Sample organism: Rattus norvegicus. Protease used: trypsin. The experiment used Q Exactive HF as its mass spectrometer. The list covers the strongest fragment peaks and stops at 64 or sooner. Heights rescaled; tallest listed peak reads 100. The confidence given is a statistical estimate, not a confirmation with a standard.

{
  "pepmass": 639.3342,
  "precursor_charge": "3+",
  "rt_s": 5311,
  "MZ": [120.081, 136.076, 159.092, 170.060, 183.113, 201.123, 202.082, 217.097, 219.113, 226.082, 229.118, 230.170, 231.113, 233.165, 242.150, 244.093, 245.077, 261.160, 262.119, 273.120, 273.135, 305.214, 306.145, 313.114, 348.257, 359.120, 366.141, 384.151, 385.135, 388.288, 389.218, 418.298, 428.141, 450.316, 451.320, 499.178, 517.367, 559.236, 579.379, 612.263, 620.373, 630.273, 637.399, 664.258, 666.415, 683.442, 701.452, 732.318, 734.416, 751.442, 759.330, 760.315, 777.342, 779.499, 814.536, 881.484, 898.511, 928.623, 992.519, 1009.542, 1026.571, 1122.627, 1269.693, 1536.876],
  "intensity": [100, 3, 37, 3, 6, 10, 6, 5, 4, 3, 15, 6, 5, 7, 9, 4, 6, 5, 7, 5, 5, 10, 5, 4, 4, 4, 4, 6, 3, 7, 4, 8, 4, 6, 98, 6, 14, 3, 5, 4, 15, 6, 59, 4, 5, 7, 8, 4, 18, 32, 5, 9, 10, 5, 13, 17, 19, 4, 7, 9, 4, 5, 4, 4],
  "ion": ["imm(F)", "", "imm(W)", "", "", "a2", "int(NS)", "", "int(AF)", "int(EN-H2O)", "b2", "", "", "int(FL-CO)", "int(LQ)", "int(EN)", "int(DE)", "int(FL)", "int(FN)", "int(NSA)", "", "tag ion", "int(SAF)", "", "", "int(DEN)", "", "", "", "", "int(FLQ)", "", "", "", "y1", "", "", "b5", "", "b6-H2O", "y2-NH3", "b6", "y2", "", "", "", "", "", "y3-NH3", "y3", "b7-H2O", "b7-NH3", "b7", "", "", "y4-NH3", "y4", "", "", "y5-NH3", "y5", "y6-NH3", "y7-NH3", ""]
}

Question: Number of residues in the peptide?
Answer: Its length is 13 residues.

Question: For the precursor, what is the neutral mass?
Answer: Multiplying (m/z − 1.00728) by 3 gives a neutral mass of 1914.981 Da.

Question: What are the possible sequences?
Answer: LDENSAFLQFNWK(tmtpro)
Posterior probability: 99%

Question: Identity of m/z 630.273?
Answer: m/z 630.273 is identified as b6, representing the first 6 residues (LDENSA), charge 1+.

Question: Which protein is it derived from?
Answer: Spectrin alpha chain, non-erythrocytic 1 (Sptan1, P16086), residues 1972 to 1984 (other genes whose proteins hold it: 3).

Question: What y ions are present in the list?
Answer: y1, y2, y3, y4 and y5.